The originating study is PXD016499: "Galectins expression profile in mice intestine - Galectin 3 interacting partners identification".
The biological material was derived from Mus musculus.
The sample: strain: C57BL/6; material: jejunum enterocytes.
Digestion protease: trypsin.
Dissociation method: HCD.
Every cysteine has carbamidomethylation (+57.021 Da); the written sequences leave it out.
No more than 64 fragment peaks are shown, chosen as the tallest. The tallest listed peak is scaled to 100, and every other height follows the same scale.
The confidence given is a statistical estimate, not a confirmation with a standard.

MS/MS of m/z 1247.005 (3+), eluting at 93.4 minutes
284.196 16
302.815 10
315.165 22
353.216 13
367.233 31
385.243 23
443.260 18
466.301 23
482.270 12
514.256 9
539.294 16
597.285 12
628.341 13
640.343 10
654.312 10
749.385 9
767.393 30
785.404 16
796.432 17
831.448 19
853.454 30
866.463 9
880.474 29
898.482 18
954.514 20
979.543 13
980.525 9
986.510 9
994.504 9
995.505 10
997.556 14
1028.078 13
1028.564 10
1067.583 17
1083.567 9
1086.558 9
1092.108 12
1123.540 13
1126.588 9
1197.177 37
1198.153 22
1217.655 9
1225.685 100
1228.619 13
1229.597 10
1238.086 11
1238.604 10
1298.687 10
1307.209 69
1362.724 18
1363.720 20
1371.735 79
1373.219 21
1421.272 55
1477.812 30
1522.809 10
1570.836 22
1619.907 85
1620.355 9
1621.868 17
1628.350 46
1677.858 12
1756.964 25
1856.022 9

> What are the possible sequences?
GLLTVDGELVEYGPIQAQVHPGLATLLTGPAGQKPQA [very strong]

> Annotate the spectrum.
b3+ (284.196) | y3+ (315.165) | b4-H2O+ (367.233) | b4+ (385.243) | y4+ (443.260) | b5-H2O+ (466.301) | int(QKPQ) (482.270) | y6+ (628.341) | b8-H2O+ (767.393) | b8+ (785.404) | y8+ (796.432) | y9+ (853.454) | b9-H2O+ (880.474) | b9+ (898.482) | y10+ (954.514) | b10-H2O+ (979.543) | b10+ (997.556) | y21++ (1028.078) | y11+ (1067.583) | y22++ (1092.108) | b11+ (1126.588) | y24++ (1197.177) | y25++ (1225.685) | y26-NH3++ (1298.687) | y26++ (1307.209) | y27-H2O++ (1362.724) | y27++ (1371.735) | y28++ (1421.272) | y29++ (1477.812) | y31++ (1570.836) | y17+ (1619.907) | y32++ (1628.350) | y18+ (1756.964) | y19+ (1856.022)

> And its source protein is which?
Sphingosine kinase 2 (Sphk2, Q9JIA7), residues 581 to 617.

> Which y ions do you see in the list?
y3, y4, y6, y8, y9, y10, y11, y17, y18, y19, y21, y22, y24, y25, y26, y27, y28, y29, y31 and y32.

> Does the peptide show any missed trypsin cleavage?
No missed sites.

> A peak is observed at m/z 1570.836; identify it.
Ion: y31++. m/z: 1570.836. Corresponds to the last 31 residues (GELVEYGPIQAQVHPGLATLLTGPAGQKPQA), charge 2+.